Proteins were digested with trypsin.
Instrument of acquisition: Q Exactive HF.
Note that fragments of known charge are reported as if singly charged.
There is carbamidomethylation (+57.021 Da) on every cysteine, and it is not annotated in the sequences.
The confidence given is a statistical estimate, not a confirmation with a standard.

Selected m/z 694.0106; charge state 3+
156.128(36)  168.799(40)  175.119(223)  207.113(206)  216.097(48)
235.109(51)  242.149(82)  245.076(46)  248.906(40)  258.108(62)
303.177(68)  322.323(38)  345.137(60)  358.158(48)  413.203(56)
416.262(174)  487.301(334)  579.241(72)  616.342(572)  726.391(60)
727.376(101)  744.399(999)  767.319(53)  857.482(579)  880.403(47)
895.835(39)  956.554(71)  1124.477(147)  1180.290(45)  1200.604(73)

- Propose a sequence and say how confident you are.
  AYSQESTIEDVIQEALQR (confident)

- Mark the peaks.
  [(175.119, "y1"), (303.177, "y2"), (416.262, "y3"), (487.301, "y4"), (616.342, "y5"), (744.399, "y6"), (857.482, "y7"), (956.554, "y8"), (235.109, "b2"), (579.241, "b5"), (767.319, "b7"), (880.403, "b8"), (1124.477, "b10"), (726.391, "y6-H2O"), (727.376, "y6-NH3"), (207.113, "a2"), (216.097, "int SQ"), (242.149, "int IQ"), (245.076, "int ED"), (258.108, "int QE")]

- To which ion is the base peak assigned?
  m/z 744.399 is due to y6, that is, the last 6 residues (QEALQR), charge 1+.

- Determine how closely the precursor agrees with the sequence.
  Calc. m/z 694.0113, error -1.0 ppm.